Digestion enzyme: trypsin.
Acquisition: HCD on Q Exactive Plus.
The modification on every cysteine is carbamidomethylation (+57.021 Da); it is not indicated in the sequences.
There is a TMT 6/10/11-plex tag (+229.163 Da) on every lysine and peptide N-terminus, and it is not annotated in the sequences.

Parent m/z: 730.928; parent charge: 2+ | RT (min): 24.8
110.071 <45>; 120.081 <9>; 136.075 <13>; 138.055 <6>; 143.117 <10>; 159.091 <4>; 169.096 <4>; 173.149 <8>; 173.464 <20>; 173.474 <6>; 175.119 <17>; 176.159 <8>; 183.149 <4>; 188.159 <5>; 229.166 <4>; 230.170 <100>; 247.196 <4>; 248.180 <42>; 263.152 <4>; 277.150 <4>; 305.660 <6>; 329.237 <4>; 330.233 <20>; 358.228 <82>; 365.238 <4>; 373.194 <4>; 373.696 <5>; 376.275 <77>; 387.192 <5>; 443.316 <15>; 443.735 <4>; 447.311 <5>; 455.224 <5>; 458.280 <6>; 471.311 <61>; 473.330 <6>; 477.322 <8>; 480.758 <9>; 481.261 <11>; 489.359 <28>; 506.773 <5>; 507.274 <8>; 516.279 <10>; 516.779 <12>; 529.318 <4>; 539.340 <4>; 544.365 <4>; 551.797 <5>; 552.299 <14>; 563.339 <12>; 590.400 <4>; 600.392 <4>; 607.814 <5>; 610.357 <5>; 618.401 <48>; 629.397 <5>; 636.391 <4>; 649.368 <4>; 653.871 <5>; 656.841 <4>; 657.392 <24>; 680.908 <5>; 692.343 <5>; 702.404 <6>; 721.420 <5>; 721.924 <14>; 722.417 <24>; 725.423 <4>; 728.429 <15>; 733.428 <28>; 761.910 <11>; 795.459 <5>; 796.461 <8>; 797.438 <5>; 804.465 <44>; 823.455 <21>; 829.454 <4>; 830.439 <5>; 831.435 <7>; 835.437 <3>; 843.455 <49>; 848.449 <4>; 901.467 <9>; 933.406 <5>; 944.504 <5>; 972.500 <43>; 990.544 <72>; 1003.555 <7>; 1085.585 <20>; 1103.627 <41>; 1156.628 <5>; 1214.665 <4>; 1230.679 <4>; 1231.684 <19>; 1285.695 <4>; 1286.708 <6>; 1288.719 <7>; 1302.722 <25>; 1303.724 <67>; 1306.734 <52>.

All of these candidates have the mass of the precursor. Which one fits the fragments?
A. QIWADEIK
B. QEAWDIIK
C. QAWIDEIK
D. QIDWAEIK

A, which is QIWADEIK. The b and y ions that match come to 14 for A, 6 for B, 10 for C and 10 for D.

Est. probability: 99%
Fragment ions: immonium W (159.091), tag ion (230.170), a1 (330.233), b1 (358.228), y1 (376.275), a2 (443.316), b2 (471.311), y2 (489.359), y3-H2O (600.392), y3 (618.401), a3 (629.397), b3 (657.392), prec-H2O 2+ (721.924), prec-NH3 2+ (722.417), b4 (728.429), y4 (733.428), y5 (804.465), b5 (843.455), a6 (944.504), b6 (972.500), y6 (990.544), b7 (1085.585), y7 (1103.627)